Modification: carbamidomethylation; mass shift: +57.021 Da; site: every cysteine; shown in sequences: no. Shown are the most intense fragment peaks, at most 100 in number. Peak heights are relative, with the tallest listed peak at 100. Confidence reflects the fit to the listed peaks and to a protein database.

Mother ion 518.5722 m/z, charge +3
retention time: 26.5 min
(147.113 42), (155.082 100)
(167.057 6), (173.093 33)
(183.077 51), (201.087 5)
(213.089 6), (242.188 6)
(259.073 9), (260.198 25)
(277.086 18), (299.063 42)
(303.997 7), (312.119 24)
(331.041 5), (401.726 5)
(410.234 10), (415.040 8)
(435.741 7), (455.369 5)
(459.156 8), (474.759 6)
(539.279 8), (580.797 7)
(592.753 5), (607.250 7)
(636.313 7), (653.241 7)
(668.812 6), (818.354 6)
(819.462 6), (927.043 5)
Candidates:
1) EAEM[+15.9949]EEHREHIK	0.99
Modifications: oxidation on M4 | Chemical formula: C63H100N20O24S | Cleavages seen: 6 of 11 | Taxon: Homo sapiens | Measured neutral mass: 1552.695 Da
Ion assignments:
  147.113 y1+
  173.093 a2+
  183.077 b2-H2O+
  201.087 b2+
  242.188 y2-H2O+
  259.073 int(EM[+15.9949]-H2O)
  260.198 y2+
  277.086 int(EM[+15.9949])
  312.119 b3-H2O+
  410.234 y6++
  459.156 b4-H2O+
  474.759 y7++
  539.279 y8++
  819.462 y6+

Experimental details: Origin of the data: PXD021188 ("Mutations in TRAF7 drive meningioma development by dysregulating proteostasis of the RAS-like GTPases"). Sample source (organism): Homo sapiens. Sample conditions: material: primary meningeal cells; extract: tryptic digest, total proteome. The proteins were cleaved with trypsin. These spectra were measured on Q Exactive HF.